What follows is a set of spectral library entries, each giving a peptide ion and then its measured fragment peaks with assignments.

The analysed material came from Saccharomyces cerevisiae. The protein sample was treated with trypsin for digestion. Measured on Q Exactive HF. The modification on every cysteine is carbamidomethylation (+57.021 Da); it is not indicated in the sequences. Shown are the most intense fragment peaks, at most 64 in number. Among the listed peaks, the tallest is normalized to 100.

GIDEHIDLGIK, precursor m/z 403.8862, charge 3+
84.081	27 = immonium K-NH3
86.097	100 = immonium L/I
93.045	2
102.055	2 = immonium E
110.072	34 = immonium H
120.081	19
125.107	1
129.102	22 = y1-H2O
130.086	28 = y1-NH3
136.076	3
141.102	2
143.118	67 = a2
147.113	27 = y1
155.118	1
156.102	3
171.113	4 = b2
173.128	5
178.134	2
181.061	3
187.107	2
199.180	2
201.123	25 = int(ID-CO)
207.113	3
216.134	2
217.082	4
219.149	5
223.155	7
229.118	5 = int(ID)
233.164	3
234.145	8
242.186	2 = y2-H2O
247.144	4
249.098	8 = int(EH-H2O)
260.197	13 = y2
267.108	6 = int(EH)
277.092	1
286.139	6 = b3
304.129	12
317.218	5 = y3
322.139	8
333.213	5
346.114	2
348.166	4
364.125	8 = int(DEH-H2O)
373.280	2
382.135	19 = int(DEH)
398.238	4 = y7²⁺
407.228	2
430.302	10 = y4
435.224	3
467.223	1
477.211	4
495.219	4 = int(IDEH)
530.328	2
536.282	5
545.329	6 = y5
579.347	2
592.234	2
607.379	2
610.246	7
658.414	5 = y6
694.413	5
780.352	3 = b7
795.469	1 = y7
Confidence: 99%

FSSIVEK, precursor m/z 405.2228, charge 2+
60.045	1 = immonium S
70.066	2
72.081	7 = immonium V
84.081	8 = immonium K-NH3
86.097	17 = immonium L/I
102.055	1 = immonium E
103.055	2
120.081	100 = immonium F
129.102	9 = y1-H2O
136.076	1
147.113	12 = y1
159.092	1
162.091	8
173.128	6 = int(SI-CO)
185.165	1 = int(IV-CO)
189.102	1
201.123	10 = int(SI)
207.113	11 = a2
213.160	1 = int(IV)
215.139	1
217.097	2 = b2-H2O
229.118	3 = int(VE)
235.107	2 = b2
240.134	3
252.134	1
258.145	11 = y2-H2O
270.144	9 = int(SSI-H2O)
276.155	7 = y2
288.155	6 = int(SSI)
300.192	2 = int(SIV)
304.130	1 = b3-H2O
335.192	1
375.224	7 = y3
387.223	1 = int(SSIV)
Confidence: 90%

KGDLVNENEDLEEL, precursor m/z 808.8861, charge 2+
118.012	5
120.081	50
127.087	5
129.102	44
132.102	49 = y1
136.076	26
141.066	5
147.113	7
155.081	6
173.129	7
183.149	6
186.124	6 = b2
187.108	23
196.144	7
197.128	61
200.102	6
201.123	37
213.087	10
215.139	23
216.098	29
224.138	6
225.123	16
226.082	22
229.118	20
231.097	22
241.082	36
243.134	100 = y2-H2O
256.129	25
259.092	17
274.139	7
283.141	6 = b3-H2O
286.139	8 = int(GDL)
289.154	7
297.155	8
301.151	18 = b3
315.166	8
325.188	7
326.170	8
343.161	6 = int(VNE)
354.165	8
359.119	11 = int(NED)
385.208	6 = int(GDLV)
386.239	8 = a4
396.225	7 = b4-H2O
400.216	6
412.219	6
414.234	10 = b4
433.178	7
439.229	8
470.150	5
485.307	27 = a5
513.303	52 = b5
538.298	8
539.283	18
602.206	7
627.345	10 = b6
739.362	6 = b7-NH3
756.387	25 = b7
870.432	20 = b8
999.483	6
1097.480	10 = b10-NH3
1114.499	92 = b10
1199.603	6
1227.578	7 = b11
Confidence: 99%

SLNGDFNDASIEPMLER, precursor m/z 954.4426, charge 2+
136.076	16
141.102	4
147.113	5
172.071	16 = int(NG)
173.128	39 = a2
197.129	5
200.139	3
201.123	20 = b2
211.144	4
213.462	16
217.135	3
226.155	6
227.102	10 = int(EP)
243.133	6 = int(IE)
249.122	6
254.149	3
262.117	3 = int(FN)
287.098	11 = int(NGD)
298.138	4 = b3-NH3
299.171	5
302.790	4
304.162	5 = y2
340.131	4
342.182	4 = int(PML)
351.202	5
355.160	3 = b4-NH3
374.171	3 = int(MLE)
412.181	4
417.244	5 = y3
424.181	4
435.272	4
442.198	3
451.063	3
471.226	5 = int(IEPM)
502.644	3
521.442	3
543.278	5
548.283	4 = y4
628.311	10 = y5-NH3
645.339	100 = y5
726.368	12
756.369	5 = y6-H2O
774.379	22 = y6
781.372	3
887.461	20 = y7
937.965	3
946.969	5
974.498	36 = y8
1045.532	42 = y9
1056.272	3
1060.003	5
1119.559	3
1160.557	23 = y10
1274.608	29 = y11
1299.604	5
1421.672	16 = y12
1499.644	3
1536.710	3 = y13
Confidence: 99%